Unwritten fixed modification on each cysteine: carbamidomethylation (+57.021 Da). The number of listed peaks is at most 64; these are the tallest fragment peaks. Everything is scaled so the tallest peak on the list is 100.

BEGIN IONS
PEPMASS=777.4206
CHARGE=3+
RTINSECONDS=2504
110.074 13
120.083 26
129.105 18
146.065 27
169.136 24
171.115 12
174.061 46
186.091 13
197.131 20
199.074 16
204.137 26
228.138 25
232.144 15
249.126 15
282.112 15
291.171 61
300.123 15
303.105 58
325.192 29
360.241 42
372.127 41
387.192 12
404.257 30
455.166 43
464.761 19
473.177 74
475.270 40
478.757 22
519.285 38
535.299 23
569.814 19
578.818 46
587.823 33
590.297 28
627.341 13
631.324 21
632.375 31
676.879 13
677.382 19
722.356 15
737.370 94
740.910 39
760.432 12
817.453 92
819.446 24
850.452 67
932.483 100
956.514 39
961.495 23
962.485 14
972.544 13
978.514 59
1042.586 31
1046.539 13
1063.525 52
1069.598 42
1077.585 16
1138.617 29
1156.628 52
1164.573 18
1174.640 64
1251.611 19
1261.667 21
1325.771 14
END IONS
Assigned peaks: [(737.370, "y6"), (850.452, "y7"), (1174.640, "y10"), (978.514, "y8"), (1156.628, "b10"), (578.818, "b10 2+"), (1069.598, "b9"), (360.241, "y3"), (475.270, "y4"), (956.514, "b8"), (740.910, "b13 2+"), (587.823, "y10 2+"), (325.192, "int. PVQ"), (1138.617, "b10-H2O"), (590.297, "y5"), (120.083, "immonium F"), (228.138, "int. VQ"), (819.446, "b7"), (169.136, "int. PV-CO"), (961.495, "y8-NH3"), (535.299, "b9 2+"), (478.757, "b8 2+"), (1261.667, "y11"), (197.131, "int. PV"), (677.382, "b12 2+ isotope"), (569.814, "b10-H2O 2+"), (129.105, "y1-H2O"), (1077.585, "y9"), (110.074, "immonium H"), (627.341, "b11 2+"), (972.544, "y16 2+"), (676.879, "b12 2+"), (387.192, "b4"), (171.115, "b2")]
ID: LGTDYRLHLSPVQIFDDGRK
How sure: 99%
Other candidates: none
Modifications: none
Calculated monoisotopic mass: 2329.2179 Da
Mass error: +9.5 ppm
Explained intensity: 52%
Cleavages seen: 13 of 19
Organism: Homo sapiens
Order not shown by the fragments: L1-G2, T3-D4, Y5-L7, G18-K20

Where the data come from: Organism(s): Homo sapiens. Proteins were subjected to digestion with trypsin. Fragmented by HCD.